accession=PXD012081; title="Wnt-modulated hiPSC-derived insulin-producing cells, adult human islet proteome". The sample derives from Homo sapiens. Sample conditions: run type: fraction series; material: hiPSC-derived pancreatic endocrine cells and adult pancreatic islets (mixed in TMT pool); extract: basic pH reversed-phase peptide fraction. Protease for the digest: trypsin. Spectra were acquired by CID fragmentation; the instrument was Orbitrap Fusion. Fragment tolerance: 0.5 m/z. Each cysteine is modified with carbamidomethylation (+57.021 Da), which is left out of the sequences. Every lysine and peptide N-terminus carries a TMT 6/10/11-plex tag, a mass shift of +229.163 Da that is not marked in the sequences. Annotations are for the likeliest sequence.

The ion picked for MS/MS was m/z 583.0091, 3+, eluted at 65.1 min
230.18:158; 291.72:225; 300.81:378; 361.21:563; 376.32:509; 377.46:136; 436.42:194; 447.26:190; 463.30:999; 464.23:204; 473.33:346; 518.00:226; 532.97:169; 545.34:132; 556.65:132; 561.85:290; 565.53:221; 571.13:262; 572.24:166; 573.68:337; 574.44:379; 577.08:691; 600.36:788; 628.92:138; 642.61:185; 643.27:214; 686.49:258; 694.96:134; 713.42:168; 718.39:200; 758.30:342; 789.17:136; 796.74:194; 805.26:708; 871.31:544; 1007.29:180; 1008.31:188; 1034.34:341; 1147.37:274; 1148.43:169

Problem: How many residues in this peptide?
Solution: The peptide has 12 residues.

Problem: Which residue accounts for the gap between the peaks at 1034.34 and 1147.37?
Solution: The separation is 113.03, consistent with leucine or isoleucine (L/I) at residue mass 113.08.

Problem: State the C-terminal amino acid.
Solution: That is lysine (K).

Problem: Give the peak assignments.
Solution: 376.32 y1+ +K; 463.30 y2+ +S; 600.36 y3+ +H; 300.81 y3++; 713.42 y4+ +L; 694.96 y11++; 758.30 b6+; 871.31 b7+ +L; 436.42 b7++; 1034.34 b8+ +Y; 518.00 b8++; 1147.37 b9+ +L; 574.44 b9++; 643.27 b10++ +H; 686.49 b11++ +S; 577.08 p-H2O+++; 377.46 y1+ isotope; 464.23 y2+ isotope; 1148.43 b9+ isotope

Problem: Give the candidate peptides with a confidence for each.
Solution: ELGTAGLYLHSK (confident, 99%)

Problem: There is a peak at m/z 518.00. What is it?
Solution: It is b8++ at m/z 518.00: the first 8 residues (ELGTAGLY), charge 2+.

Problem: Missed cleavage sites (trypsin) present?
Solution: Zero.

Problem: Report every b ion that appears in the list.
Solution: b6, b7, b8, b9, b10 and b11.